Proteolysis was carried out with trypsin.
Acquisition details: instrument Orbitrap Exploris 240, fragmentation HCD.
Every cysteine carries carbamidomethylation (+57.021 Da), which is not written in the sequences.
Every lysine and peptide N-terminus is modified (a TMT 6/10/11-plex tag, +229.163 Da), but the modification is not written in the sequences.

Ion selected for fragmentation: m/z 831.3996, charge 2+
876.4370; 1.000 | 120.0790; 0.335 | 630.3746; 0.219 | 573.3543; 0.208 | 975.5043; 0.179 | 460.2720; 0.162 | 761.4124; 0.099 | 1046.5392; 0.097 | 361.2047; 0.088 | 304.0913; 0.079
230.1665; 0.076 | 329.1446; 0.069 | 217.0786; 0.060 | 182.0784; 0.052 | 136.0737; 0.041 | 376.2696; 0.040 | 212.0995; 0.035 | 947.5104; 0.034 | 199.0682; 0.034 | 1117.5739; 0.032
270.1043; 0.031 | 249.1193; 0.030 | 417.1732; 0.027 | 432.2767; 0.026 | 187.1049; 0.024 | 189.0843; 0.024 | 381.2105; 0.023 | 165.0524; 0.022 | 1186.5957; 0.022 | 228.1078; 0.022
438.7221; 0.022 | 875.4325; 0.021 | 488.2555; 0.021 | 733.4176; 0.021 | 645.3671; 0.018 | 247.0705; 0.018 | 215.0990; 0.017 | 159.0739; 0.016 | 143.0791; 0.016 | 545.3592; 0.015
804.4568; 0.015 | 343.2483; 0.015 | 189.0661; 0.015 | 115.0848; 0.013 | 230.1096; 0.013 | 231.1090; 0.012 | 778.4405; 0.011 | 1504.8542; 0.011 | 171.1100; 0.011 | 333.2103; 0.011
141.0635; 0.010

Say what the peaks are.
182.0784 -> y1+ | 329.1446 -> y2+ | 361.2047 -> b1+ | 460.2720 -> b2+ | 573.3543 -> b3+ | 630.3746 -> b4+ | 761.4124 -> b5+ | 876.4370 -> b6+ | 975.5043 -> b7+ | 1046.5392 -> b8+ | 1117.5739 -> b9+ | 1186.5957 -> b10-H2O+ | 333.2103 -> a1+ | 432.2767 -> a2+ | 545.3592 -> a3+ | 733.4176 -> a5+ | 947.5104 -> a7+ | 115.0848 -> int. AA-CO | 141.0635 -> int. AS-H2O | 143.0791 -> int. AA | 159.0739 -> int. AS | 171.1100 -> int. IG | 187.1049 -> int. DV-CO | 189.0661 -> int. GM | 189.0843 -> int. SE-CO | 199.0682 -> int. SE-H2O | 212.0995 -> int. AAS-H2O | 215.0990 -> int. DV | 217.0786 -> int. SE | 230.1096 -> int. AAS | 247.0705 -> int. MD | 304.0913 -> int. GMD | 417.1732 -> int. IGMD | 120.0790 -> F immonium | 136.0737 -> Y immonium | 230.1665 -> tag ion

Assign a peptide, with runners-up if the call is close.
MVIGMDVAASEFY [0.99]

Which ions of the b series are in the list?
b1, b2, b3, b4, b5, b6, b7, b8 and b9.